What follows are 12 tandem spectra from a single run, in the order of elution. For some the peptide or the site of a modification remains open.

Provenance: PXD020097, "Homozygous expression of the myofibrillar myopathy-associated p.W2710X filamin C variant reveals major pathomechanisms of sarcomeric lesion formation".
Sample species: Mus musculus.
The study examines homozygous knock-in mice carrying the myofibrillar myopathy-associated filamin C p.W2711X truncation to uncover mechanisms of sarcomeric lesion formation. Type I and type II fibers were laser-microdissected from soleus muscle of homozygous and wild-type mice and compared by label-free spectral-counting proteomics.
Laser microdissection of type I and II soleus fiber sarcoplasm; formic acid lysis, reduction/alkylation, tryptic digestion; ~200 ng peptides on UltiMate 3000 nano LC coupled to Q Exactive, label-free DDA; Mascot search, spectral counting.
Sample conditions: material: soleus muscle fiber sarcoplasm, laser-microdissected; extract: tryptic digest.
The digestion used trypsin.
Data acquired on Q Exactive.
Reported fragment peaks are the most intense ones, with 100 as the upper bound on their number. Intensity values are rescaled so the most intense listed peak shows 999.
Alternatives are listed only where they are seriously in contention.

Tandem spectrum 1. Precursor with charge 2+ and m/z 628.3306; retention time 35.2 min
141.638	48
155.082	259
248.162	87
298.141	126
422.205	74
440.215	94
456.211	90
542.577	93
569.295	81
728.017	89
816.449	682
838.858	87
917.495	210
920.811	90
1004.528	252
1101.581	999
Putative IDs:
- GPPSTPEASAITK (strong)
Ion assignments: 155.08 (b2+) | 248.16 (y2+) | 298.14 (internal PEA) | 422.21 (b5-H2O+) | 440.22 (b5+) | 456.21 (internal PEASA) | 569.30 (internal PEASAI) | 816.45 (y8+) | 917.50 (y9+) | 1004.53 (y10+) | 1101.58 (y11+)

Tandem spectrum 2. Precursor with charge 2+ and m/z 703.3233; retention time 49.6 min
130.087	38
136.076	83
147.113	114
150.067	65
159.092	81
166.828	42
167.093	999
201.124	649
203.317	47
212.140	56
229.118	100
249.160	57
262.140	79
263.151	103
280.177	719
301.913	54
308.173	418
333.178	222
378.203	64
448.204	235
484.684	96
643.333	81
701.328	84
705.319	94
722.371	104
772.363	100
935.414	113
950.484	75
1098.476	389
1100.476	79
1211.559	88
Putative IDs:
- (+57.02)-HLYTEAWDADK (weak)
- H(+57.02)LYTEAWDADK (weak)
These differ only in where the modification sits.
Ion assignments (first sequence): 130.09 (y1-NH3+) | 136.08 (immonium Y) | 147.11 (y1+) | 159.09 (immonium W) | 167.09 (a1+) | 262.14 (y2+) | 280.18 (a2+) | 308.17 (b2+) | 333.18 (y3+) | 378.20 (internal LYT) | 448.20 (y4+) | 701.33 (b5+) | 705.32 (y6+) | 772.36 (b6+) | 935.41 (y8+) | 1098.48 (y9+) | 1211.56 (y10+)

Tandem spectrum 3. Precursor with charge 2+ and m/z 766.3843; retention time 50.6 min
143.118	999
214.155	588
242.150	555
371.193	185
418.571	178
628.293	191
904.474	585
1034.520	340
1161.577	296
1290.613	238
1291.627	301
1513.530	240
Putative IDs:
- LQEQEK(+57.02)ERQMR (very weak)
- LQEQEKE(+57.02)RQMR (very weak)
- LQEQEKERQM(+57.02)R (very weak)
These differ only in where the modification sits.
Ion assignments (first sequence): 214.16 (a2+) | 242.15 (b2+) | 371.19 (b3+) | 628.29 (b5+) | 904.47 (y6+) | 1161.58 (y8+) | 1290.61 (y9+) | 1291.63 (y9+ 13C)

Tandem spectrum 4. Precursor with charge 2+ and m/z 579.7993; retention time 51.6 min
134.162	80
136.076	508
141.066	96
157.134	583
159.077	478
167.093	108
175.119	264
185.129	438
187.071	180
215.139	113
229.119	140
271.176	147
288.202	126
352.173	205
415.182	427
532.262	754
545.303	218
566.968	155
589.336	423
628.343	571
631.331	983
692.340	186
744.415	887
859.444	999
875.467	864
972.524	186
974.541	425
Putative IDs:
- DALDIVYH(+57.02)R (moderate)
Ion assignments: 136.08 (immonium Y) | 157.13 (internal AL-CO) | 159.08 (a2+) | 175.12 (y1+) | 185.13 (internal AL) | 187.07 (b2+) | 229.12 (internal LD) | 352.17 (y2-NH3+) | 415.18 (b4+) | 532.26 (y3+) | 631.33 (y4+) | 744.42 (y5+) | 859.44 (y6+) | 972.52 (y7+)

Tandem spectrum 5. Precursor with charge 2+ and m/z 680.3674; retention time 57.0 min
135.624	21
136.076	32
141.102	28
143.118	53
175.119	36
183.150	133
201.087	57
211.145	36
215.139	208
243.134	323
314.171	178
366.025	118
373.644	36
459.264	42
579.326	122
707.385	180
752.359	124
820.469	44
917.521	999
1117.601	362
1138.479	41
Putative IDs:
- IEAEPIQFTK(+27.99)R (strong)
Ion assignments: 175.12 (y1+) | 183.15 (internal PI-CO) | 201.09 (internal EA) | 211.15 (internal PI) | 215.14 (a2+) | 243.13 (b2+) | 314.17 (b3+) | 459.26 (y7++) | 579.33 (y4+) | 707.39 (y5+) | 820.47 (y6+) | 917.52 (y7+) | 1117.60 (y9+)

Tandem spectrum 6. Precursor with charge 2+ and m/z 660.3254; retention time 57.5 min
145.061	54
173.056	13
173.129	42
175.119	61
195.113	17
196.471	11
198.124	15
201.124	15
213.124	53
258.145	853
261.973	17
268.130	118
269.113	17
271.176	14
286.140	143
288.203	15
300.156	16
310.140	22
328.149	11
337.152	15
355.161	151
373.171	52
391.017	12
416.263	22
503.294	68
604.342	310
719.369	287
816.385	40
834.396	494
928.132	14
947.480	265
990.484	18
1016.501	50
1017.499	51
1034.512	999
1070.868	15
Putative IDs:
- (+57.02)-DLSIDDTSQIR (weak)
- D(+57.02)LSIDDTSQIR (very weak)
These differ only in where the modification sits.
Ion assignments (first sequence): 145.06 (a1+) | 173.06 (b1+) | 173.13 (internal LS-CO) | 175.12 (y1+) | 201.12 (internal LS) | 258.15 (a2+) | 268.13 (b2-H2O+) | 271.18 (y2-NH3+) | 286.14 (b2+) | 288.20 (y2+) | 355.16 (b3-H2O+) | 373.17 (b3+) | 416.26 (y3+) | 503.29 (y4+) | 604.34 (y5+) | 719.37 (y6+) | 816.39 (y7-H2O+) | 834.40 (y7+) | 947.48 (y8+) | 1016.50 (y9-H2O+) | 1017.50 (y9-H2O+ 13C) | 1034.51 (y9+)

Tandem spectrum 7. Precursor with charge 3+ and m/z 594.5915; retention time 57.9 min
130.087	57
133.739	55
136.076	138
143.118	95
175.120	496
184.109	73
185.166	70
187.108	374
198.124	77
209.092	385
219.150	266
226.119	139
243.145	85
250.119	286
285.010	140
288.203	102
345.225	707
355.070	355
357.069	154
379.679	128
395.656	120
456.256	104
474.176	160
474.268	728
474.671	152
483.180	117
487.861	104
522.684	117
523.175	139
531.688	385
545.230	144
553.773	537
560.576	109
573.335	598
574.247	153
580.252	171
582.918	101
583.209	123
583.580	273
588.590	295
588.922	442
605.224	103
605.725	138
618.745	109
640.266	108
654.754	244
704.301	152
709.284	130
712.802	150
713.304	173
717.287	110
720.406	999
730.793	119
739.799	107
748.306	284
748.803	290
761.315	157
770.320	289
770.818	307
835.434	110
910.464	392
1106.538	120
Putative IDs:
- NKDTGTYEDFVEGLR and a calcium ion in place of two protons (+37.947 Da), position not fixed by the fragments (strong)
Ion assignments: 136.08 (immonium Y) | 175.12 (y1+) | 226.12 (b2-NH3+) | 243.15 (b2+) | 288.20 (y2+) | 345.23 (y3+) | 456.26 (y4-H2O+) | 474.18 (b8++) | 474.27 (y4+) | 522.68 (b9-H2O++) | 523.18 (b9-NH3++) | 531.69 (b9++) | 573.34 (y5+) | 574.25 (y9-H2O++) | 588.59 (precursor-H2O+++) | 588.92 (precursor-NH3+++) | 605.22 (b10++) | 605.73 (b10++ 13C) | 654.75 (b11++) | 712.80 (y12++) | 713.30 (y12++ 13C) | 720.41 (y6+) | 761.32 (y13-H2O++) | 770.32 (y13++) | 770.82 (y13++ 13C) | 835.43 (y7+)

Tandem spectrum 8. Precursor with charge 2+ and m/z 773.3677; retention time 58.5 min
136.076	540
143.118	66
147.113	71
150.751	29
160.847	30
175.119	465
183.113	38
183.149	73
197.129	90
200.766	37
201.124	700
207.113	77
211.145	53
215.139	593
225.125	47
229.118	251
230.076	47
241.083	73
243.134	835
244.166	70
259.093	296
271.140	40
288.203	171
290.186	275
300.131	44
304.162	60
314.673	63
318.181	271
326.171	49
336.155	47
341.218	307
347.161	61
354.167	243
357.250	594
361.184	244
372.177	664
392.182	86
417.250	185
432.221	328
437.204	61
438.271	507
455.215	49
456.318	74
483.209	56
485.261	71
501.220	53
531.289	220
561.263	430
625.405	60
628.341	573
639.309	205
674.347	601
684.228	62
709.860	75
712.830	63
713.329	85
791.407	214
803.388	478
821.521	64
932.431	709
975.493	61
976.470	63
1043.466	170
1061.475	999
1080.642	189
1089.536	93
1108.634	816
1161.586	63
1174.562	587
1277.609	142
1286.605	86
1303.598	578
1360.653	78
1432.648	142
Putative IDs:
- IEELEEEIEAE(+57.02)R (very weak)
- IEELEEELEAE(+57.02)R (very weak)
The sequence fits with Ile and with Leu.
Ion assignments (first sequence): 175.12 (y1+) | 215.14 (a2+) | 225.13 (b2-H2O+) | 241.08 (internal EE-H2O) | 243.13 (b2+) | 259.09 (internal EE) | 354.17 (b3-H2O+) | 361.18 (y2+) | 372.18 (b3+) | 432.22 (y3+) | 485.26 (b4+) | 501.22 (internal EELE) | 561.26 (y4+) | 674.35 (y5+) | 803.39 (y6+) | 932.43 (y7+) | 1043.47 (y8-H2O+) | 1061.48 (y8+) | 1174.56 (y9+) | 1303.60 (y10+) | 1432.65 (y11+)

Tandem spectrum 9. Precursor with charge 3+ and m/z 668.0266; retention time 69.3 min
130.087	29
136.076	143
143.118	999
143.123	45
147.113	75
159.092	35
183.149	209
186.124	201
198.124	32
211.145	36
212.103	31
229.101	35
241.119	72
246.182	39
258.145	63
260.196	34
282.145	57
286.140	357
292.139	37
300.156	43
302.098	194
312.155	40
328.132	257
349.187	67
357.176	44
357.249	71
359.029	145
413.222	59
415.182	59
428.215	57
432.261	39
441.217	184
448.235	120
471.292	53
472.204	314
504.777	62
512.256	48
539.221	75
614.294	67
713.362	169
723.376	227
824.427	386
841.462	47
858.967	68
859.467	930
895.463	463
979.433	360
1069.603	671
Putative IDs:
- (+57.02)-IDADIYGKPIPTTQWVK (moderate)
Ion assignments: 130.09 (y1-NH3+) | 136.08 (immonium Y) | 143.12 (a1+) | 147.11 (y1+) | 159.09 (immonium W) | 183.15 (internal PI-CO) | 186.12 (internal GK) | 211.15 (internal PI) | 246.18 (y2+) | 258.15 (a2+) | 286.14 (b2+) | 300.16 (internal ADI) | 302.10 (internal DAD) | 349.19 (internal YGK) | 357.18 (b3+) | 415.18 (internal DADI) | 428.22 (internal PTTQ) | 432.26 (y3+) | 472.20 (b4+) | 614.29 (internal PTTQW) | 713.36 (b13-NH3++) | 841.46 (y7-H2O+) | 858.97 (y15++) | 859.47 (y7+) | 1069.60 (y9+)

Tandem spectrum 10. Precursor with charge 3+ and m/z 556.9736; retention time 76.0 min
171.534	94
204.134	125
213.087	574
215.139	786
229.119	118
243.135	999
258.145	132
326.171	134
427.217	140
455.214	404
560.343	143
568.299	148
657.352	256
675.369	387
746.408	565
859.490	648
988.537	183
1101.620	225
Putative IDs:
- LEIPDLELADDLK(+57.02)K (very weak)
- LEIPDLELADD(+57.02)LKK (very weak)
- LEIPDLELADDLKK(+57.02) (very weak)
These differ only in where the modification sits.
Ion assignments (first sequence): 213.09 (internal PD) | 215.14 (a2+) | 229.12 (internal DL) | 243.14 (b2+) | 326.17 (internal IPD) | 455.21 (internal EIPD) | 560.34 (y4+) | 568.30 (b5+) | 657.35 (y11++) | 675.37 (y5+) | 746.41 (y6+) | 859.49 (y7+) | 988.54 (y8+) | 1101.62 (y9+)

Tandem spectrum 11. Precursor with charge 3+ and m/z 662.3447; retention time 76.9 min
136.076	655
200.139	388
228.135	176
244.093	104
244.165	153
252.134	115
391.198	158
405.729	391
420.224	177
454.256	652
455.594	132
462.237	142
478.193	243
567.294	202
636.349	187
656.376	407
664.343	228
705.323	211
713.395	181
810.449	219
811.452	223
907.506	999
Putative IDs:
- (+57.02)-AVYAQDPLYPPGPPAFPK (moderate)
Ion assignments: 136.08 (immonium Y) | 200.14 (a2+) | 228.14 (b2+) | 244.09 (internal QD) | 244.17 (y2+) | 252.13 (internal PPG) | 391.20 (b3+) | 405.73 (y8++) | 420.22 (internal PGPPA) | 454.26 (y9++) | 462.24 (b4+) | 478.19 (internal YAQD) | 567.29 (internal PGPPAF) | 656.38 (y6+) | 705.32 (b6+) | 713.40 (y7+) | 810.45 (y8+) | 811.45 (y8+ 13C) | 907.51 (y9+)

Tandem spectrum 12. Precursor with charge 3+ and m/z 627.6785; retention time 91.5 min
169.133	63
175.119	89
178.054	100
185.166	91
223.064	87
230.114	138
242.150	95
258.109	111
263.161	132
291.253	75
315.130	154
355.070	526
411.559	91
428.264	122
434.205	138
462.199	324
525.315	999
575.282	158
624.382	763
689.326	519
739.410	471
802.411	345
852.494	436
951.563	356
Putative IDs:
- (+57.02)-AEGFINLQVIDVPGPVR (moderate)
Ion assignments: 175.12 (y1+) | 230.11 (a2+) | 242.15 (internal LQ) | 258.11 (b2+) | 263.16 (y5++) | 315.13 (b3+) | 428.26 (y4+) | 434.21 (a4+) | 462.20 (b4+) | 525.32 (y5+) | 575.28 (b5+) | 624.38 (y6+) | 689.33 (b6+) | 739.41 (y7+) | 802.41 (b7+) | 852.49 (y8+) | 951.56 (y9+)